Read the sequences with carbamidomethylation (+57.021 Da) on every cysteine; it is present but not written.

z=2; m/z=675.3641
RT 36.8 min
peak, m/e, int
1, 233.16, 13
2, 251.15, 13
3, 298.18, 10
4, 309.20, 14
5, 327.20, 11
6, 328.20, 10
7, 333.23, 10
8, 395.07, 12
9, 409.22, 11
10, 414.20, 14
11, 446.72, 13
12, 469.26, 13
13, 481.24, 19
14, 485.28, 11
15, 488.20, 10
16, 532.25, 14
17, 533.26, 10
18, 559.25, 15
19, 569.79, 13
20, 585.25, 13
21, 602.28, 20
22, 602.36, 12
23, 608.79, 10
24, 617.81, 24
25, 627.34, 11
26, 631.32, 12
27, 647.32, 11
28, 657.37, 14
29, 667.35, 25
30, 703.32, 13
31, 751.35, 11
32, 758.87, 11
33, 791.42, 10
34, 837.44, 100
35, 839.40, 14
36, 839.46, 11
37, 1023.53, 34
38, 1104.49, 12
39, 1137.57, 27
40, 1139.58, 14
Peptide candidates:
- VLNWYNTLQAK [fairly confident]
PTMs: none
Calculated mass: 1348.7139 Da
Mass error: -0.2 ppm
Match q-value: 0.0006
Peak identities:
  837.44 y7
  1023.53 y8
  1137.57 y9
  657.37 y6-NH3
  309.20 b3-H2O
  327.20 b3
  328.20 y3-H2O

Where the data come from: Organism(s): Flavobacterium sp. F52. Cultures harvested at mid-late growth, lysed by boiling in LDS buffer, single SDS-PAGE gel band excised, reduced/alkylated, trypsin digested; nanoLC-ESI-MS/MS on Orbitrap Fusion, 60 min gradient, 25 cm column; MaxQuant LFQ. The sample: material: whole cells; medium: minimal A medium with glucose. The digestion used trypsin. The instrument used was Orbitrap Fusion.